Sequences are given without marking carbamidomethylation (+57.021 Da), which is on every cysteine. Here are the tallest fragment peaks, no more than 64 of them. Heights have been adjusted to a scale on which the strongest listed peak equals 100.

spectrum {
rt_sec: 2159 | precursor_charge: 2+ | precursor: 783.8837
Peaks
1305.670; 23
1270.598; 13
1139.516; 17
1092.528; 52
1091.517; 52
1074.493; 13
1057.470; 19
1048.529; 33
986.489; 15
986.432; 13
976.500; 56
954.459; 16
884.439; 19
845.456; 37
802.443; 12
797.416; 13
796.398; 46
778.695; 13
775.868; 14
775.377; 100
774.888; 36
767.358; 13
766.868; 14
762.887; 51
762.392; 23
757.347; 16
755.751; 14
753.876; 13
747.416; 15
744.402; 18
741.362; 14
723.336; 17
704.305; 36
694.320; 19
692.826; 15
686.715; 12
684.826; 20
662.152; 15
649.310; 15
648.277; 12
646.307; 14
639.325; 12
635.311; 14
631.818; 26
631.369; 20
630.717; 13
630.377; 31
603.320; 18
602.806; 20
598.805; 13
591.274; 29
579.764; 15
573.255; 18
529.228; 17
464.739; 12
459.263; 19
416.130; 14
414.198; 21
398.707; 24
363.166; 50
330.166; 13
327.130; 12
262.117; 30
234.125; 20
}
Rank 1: FNTLDMTNK(+43.01)GNLR
Conf.: 0.90
Other possibilities: none in contention
PTMs: carbamylation on K9 | Molecular formula: C65H107N21O22S
What each peak is: {"y4": 459.26, "y5": 630.38, "y6": 744.40, "y7": 845.46, "y8": 976.50, "y9": 1091.52, "y10^2+": 602.81, "y11": 1305.67, "b2": 262.12, "b3": 363.17, "b5": 591.27, "y9-NH3": 1074.49, "b6-H2O": 704.31, "a2": 234.13, "p-H2O^2+": 774.89, "p-NH3^2+": 775.38, "int TLD": 330.17, "y9 13C": 1092.53}

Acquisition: Proteolysis was carried out with trypsin. Acquisition instrument: maXis.